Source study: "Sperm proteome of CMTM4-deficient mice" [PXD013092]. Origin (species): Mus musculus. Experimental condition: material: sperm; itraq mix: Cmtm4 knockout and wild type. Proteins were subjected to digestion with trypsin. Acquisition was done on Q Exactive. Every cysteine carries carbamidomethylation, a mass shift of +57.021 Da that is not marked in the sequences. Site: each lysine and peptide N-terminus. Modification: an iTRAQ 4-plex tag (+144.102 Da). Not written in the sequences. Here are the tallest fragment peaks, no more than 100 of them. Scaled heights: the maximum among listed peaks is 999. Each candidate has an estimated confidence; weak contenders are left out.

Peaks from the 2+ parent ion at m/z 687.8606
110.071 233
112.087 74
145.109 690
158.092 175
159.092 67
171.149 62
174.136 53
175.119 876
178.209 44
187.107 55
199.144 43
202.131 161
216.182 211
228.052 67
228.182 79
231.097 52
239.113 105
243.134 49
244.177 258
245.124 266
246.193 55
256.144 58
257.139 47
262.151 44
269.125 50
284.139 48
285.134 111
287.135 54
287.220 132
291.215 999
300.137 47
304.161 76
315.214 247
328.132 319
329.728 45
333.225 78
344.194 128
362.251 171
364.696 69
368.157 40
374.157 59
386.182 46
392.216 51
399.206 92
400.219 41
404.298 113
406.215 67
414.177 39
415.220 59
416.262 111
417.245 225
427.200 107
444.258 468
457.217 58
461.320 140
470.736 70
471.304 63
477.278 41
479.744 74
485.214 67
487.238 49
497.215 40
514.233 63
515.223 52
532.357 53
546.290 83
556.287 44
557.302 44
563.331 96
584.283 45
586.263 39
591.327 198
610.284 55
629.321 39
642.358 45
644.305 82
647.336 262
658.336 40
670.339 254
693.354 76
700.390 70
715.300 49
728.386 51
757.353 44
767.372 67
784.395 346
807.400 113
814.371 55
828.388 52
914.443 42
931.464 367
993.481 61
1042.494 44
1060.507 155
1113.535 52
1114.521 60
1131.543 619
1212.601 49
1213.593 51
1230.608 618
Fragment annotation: 175.119 [y1+]; 145.109 [intact tag]; 1131.543 [y9+]; 444.258 [b3+]; 931.464 [y7+]; 784.395 [y6+]; 647.336 [y5+]; 244.177 [b1+]; 315.214 [b2+]; 110.071 [imm H]; 417.245 [y3+]; 216.182 [a1+]; 591.327 [b4+]; 158.092 [y1-NH3+]; 1060.507 [y8+]; 287.220 [a2+]; 416.262 [a3+]; 285.134 [internal FH]; 239.113 [internal HT]; 563.331 [a4+]; 546.290 [y4+]; 304.161 [y2+]; 479.744 [b7++]; 112.087 [imm R-NH3]; 700.390 [a5+]; 470.736 [b7-H2O++]; 364.696 [b5++]; 406.215 [b6-H2O++]; 767.372 [y6-NH3+]; 485.214 [internal AEFH]; 1114.521 [y9-NH3+]; 415.220 [b6++]; 287.135 [y2-NH3+]; 231.097 [internal TE]; 515.223 [internal EFHT]; 1113.535 [y9-H2O+]; 728.386 [b5+]; 243.134 [internal EL]; 257.139 [internal FH-CO]; 386.182 [internal FHT]; 1042.494 [y8-H2O+]; 914.443 [y7-NH3+]; 400.219 [y3-NH3+]; 368.157 [internal HTE]; 414.177 [internal EFH]; 629.321 [y5-H2O+]
Leading candidate: VAEFHTELER, almost certain
Mass error: +0.4 ppm
Intensity explained: 56%
Protein match: 26S proteasome non-ATPase regulatory subunit 8 (Psmd8, Q9CX56)
Taxon: Mus musculus
Precursor neutral mass: 1373.707 Da